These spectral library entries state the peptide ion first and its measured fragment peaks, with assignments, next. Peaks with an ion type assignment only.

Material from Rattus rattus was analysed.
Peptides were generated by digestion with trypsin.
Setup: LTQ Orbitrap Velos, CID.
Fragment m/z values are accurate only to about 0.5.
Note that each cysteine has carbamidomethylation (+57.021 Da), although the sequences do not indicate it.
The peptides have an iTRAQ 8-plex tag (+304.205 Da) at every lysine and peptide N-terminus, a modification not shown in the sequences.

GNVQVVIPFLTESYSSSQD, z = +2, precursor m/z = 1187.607
- (436.5, 4) <y4>
- (703.4, 11) <b4>
- (774.6, 4) <a5>
- (802.6, 14) <b5>
- (901.6, 39) <b6>
- (902.7, 23) <b6 M+1>
- (1003.4, 7) <y9>
- (1014.7, 100) <b7>
- (1258.9, 8) <b9>
- (1259.8, 4) <b9 M+1>
- (1342.6, 16) <y12-18>
- (1343.6, 10) <y12-18 M+1>
- (1360.7, 70) <y12>
- (1371.8, 11) <b10>
- (1372.9, 9) <b10 M+1>
- (1473.8, 40) <y13>
- (1474.7, 37) <y13 M+1>
- (1572.9, 5) <y14>
- (1939.0, 3) <b15>
How sure: 0.99

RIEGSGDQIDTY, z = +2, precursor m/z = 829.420
- (461.4, 6) <b1>
- (510.4, 37) <b7^2+>
- (574.5, 48) <b2>
- (575.5, 2) <b2 M+1>
- (630.9, 13) <b9^2+>
- (675.5, 2) <a3>
- (686.5, 2) <b3-17>
- (688.6, 100) <b10^2+>
- (703.5, 15) <b3>
- (704.5, 3) <b3 M+1>
- (730.1, 13) <b11-18^2+>
- (739.1, 16) <b11^2+>
- (760.6, 3) <b4>
- (904.6, 2) <b6>
- (955.5, 3) <y9>
- (1001.6, 2) <b7-18>
- (1019.6, 35) <b7>
- (1020.6, 11) <b7 M+1>
- (1147.7, 9) <b8>
- (1148.7, 4) <b8 M+1>
- (1260.7, 6) <b9>
- (1261.7, 2) <b9 M+1>
- (1375.7, 4) <b10>
- (1376.8, 2) <b10 M+1>
How sure: 0.99